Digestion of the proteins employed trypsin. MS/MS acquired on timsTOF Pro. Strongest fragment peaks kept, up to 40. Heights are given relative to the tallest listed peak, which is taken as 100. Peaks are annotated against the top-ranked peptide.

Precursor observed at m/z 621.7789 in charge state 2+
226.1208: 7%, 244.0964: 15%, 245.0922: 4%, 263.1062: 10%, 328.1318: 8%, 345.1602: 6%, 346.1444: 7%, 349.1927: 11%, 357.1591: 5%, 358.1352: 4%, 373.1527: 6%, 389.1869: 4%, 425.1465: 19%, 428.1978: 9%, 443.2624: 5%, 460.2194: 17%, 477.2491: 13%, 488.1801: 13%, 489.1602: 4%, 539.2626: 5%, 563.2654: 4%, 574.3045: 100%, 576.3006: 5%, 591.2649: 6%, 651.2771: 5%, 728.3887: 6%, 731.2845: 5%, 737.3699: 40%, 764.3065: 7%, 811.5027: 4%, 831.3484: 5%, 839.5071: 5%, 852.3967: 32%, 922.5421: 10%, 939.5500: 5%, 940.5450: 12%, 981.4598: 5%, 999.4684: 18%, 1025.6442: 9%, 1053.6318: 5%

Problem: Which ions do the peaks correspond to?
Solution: y3 (349.19); y4 (477.25); y5 (574.30); y6 (737.37); y7 (852.40); y8 (999.47); b2 (244.10); y8-H2O (981.46); b3-H2O (373.15); b4-H2O (488.18); b4-NH3 (489.16); int(PQ) (226.12); int(FD) (263.11); int(PQM) (357.16); int(YPQ) (389.19); int(PQMA) (428.20)

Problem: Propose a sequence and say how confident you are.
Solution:
1) ENFDYPQMAK, probability 0.99

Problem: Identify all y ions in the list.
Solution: y3, y4, y5, y6, y7 and y8.

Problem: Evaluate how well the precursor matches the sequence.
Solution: The error is +3.7 ppm relative to the theoretical m/z of 621.7766.

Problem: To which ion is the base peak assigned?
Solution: The peak at m/z 574.3045 is assigned to y5, which represents the last 5 residues (PQMAK), charge 1+.